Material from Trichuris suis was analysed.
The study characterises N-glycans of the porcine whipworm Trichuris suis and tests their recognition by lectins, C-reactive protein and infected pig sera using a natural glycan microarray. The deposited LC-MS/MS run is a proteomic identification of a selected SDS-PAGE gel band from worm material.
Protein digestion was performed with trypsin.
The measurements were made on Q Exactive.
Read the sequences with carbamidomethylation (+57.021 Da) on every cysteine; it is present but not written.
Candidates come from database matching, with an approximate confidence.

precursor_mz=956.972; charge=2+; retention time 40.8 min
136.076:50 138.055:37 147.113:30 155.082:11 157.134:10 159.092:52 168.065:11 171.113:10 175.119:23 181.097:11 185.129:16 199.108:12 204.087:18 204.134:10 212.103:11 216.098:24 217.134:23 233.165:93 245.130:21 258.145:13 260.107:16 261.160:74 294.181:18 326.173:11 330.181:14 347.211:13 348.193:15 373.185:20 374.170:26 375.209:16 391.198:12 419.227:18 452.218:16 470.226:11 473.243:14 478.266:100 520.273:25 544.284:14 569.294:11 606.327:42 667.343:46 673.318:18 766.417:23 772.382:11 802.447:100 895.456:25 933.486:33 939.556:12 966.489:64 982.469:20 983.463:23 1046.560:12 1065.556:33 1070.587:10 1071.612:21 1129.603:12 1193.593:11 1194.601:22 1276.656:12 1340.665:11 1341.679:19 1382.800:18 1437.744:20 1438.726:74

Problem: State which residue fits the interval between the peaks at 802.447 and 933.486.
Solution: The interval measures 131.039 and matches methionine (M), residue mass 131.040.

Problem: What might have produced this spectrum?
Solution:
* LAMQEFM[Oxidation]LMPVGAPSFK (very high, 99%)

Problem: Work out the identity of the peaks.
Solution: 147.113 is y1 +K, 294.181 is y2 +F, 478.266 is y4 +PS, 606.327 is y6 +GA, 802.447 is y8 +PV, 933.486 is y9 +M, 1340.665 is y12 +FM[Oxidation]L, 185.129 is b2 +LA, 1129.603 is y11-64, 157.134 is a2

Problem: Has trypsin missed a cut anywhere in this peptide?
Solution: Count: 0.